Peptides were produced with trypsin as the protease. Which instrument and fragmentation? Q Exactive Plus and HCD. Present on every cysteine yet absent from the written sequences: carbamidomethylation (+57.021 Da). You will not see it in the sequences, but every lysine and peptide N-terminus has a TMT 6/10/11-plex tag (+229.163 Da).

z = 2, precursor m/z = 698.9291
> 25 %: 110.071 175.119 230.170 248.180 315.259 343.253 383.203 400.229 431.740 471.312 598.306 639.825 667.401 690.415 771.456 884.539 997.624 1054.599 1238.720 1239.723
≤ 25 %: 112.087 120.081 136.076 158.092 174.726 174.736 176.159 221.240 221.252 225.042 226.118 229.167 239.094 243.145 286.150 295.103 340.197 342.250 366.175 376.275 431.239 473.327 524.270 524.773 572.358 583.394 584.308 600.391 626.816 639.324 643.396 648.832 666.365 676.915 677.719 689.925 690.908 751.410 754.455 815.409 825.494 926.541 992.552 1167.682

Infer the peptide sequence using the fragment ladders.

A neutral mass of 1395.844 Da follows from the precursor at m/z 698.9291 with charge 2+.

The y ions, taken from the C-terminus, build up from water plus a proton (19.018):
y1 175.119: +156.101 = R
y3 400.229: +225.110 = maybe P + Q; order not shown
y? 754.455: +354.226 = a gap, not read here
y? 825.494: +71.039 = A
y? 926.541: +101.047 = T
y? 1054.599: +128.058 = Q
Going from the last y ion to the whole peptide (MH+): 342.25 = L/I with the terminal +229.16

b series, reading in from the N-terminus, initial value a proton (1.007):
b1 343.253: +342.246 = L/I with the terminal +229.16
b2 471.312: +128.059 = Q
b3 572.358: +101.046 = T
b4 643.396: +71.038 = A
b? 771.456: +128.060 = maybe Q, or A + G; order not shown
b? 884.539: +113.083 = L/I
b? 997.624: +113.085 = L/I
What remains between the final b ion and the whole peptide (MH+, less water)? 381.22 = a gap, not read here

What the steps support is LQTA{128.060}LL{225.110}R; they leave the rest open. Read L as L or I.

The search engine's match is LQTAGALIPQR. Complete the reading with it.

Gap 128.060 -> GA (128.059)
Gap 225.110 -> PQ (225.111)
Whole peptide: calculated 1395.840 Da, measured 1395.844.

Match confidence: 0.99
Explained peaks: imm(R-NH3) at 112.087; y1-NH3 at 158.092; y1 at 175.119; internal PQ at 226.118; intact tag at 230.170; y2-NH3 at 286.150; a1 at 315.259; b1 at 343.253; y3-NH3 at 383.203; y3 at 400.229; b2 at 471.312; b3 at 572.358; b4 at 643.396; precursor-H2O^2+ at 689.925; precursor-NH3^2+ at 690.415; y7 at 754.455; b6 at 771.456; y8 at 825.494; b7 at 884.539; y9 at 926.541; b8 at 997.624; y10 at 1054.599